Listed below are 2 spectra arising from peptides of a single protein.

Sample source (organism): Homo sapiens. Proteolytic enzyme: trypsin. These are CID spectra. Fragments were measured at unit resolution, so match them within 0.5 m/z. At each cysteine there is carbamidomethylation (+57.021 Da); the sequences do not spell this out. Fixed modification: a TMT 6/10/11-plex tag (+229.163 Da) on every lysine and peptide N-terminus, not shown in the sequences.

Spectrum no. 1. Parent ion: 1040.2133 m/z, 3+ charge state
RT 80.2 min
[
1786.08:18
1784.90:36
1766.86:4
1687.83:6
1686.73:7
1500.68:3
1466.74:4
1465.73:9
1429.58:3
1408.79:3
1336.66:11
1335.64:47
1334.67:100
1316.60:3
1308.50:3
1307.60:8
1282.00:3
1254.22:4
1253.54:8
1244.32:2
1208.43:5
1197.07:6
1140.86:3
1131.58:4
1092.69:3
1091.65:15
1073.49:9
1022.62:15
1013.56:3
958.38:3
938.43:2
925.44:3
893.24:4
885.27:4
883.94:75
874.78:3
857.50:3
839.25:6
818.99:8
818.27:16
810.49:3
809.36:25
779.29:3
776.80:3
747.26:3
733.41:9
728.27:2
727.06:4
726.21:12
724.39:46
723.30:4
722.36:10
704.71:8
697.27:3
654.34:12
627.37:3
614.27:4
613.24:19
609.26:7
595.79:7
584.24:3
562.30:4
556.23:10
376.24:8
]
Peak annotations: y5 = 556.23; y6 = 613.24; y7 = 726.21; y9 = 938.43; y13 = 1334.67; b4 = 627.37; b6 = 857.50; b7 = 958.38; b10 = 1307.60; b10++ = 654.34; b11 = 1408.79; b15 = 1784.90; b21++ = 1197.07; b22++ = 1253.54; y13-H2O = 1316.60; b4-H2O = 609.26; b15-H2O = 1766.86; b15-H2O++ = 883.94; y14-H2O++ or b12-H2O++ = 724.39; b12++ or y14++ = 733.41; b14-H2O++ or y16-H2O++ = 818.27; y14 or b12 = 1465.73; y6 iso1 = 614.27; y7 iso1 = 727.06; b10 iso1 = 1308.50; y13 iso1 = 1335.64; b15 iso1 = 1786.08
Top hit: NVIATETSYVTGSTMPPTTVILGPSQPQ [99%]

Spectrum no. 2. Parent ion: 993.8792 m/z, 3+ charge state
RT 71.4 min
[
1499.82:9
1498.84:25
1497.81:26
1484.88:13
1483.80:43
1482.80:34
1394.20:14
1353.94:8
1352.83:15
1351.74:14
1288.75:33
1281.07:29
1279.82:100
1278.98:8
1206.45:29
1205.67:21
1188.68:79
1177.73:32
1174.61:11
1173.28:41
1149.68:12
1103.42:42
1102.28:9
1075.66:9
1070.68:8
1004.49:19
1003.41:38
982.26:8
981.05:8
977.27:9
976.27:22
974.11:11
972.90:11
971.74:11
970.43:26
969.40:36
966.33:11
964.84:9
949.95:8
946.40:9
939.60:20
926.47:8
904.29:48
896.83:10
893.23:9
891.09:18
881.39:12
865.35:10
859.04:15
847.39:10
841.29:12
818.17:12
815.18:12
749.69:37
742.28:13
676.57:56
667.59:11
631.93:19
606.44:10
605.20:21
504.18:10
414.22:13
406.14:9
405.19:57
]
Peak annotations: y3 = 405.19; y4 = 504.18; y5 = 605.20; y7 = 818.17; y8 = 946.40; y9 = 1003.41; y11 = 1173.28; y14 = 1497.81; y14++ = 749.69; y15++ = 815.18; b2 = 414.22; b6 = 742.28; b8 = 969.40; b12 = 1351.74; b12++ = 676.57; b13 = 1482.80; b15++ = 847.39; b16++ = 904.29; b17++ = 939.60; b10-H2O = 1149.68; b26-H2O++ = 1394.20; b7 or y16-H2O++ = 841.29; y3 iso1 = 406.14; b8 iso1 = 970.43; y9 iso1 = 1004.49; b12 iso1 = 1352.83; y14 iso1 = 1498.84
Top hit: LAPSSGVQPTLAMPNIAVGQNVTVTER [99%]

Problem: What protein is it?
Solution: Desmoglein-2 (DSG2, Q14126).

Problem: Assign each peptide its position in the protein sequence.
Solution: NVIATETSYVTGSTMPPTTVILGPSQPQ (932-959), LAPSSGVQPTLAMPNIAVGQNVTVTER (1023-1049).

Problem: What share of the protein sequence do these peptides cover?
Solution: 55 of 1118 residues, which is 5%.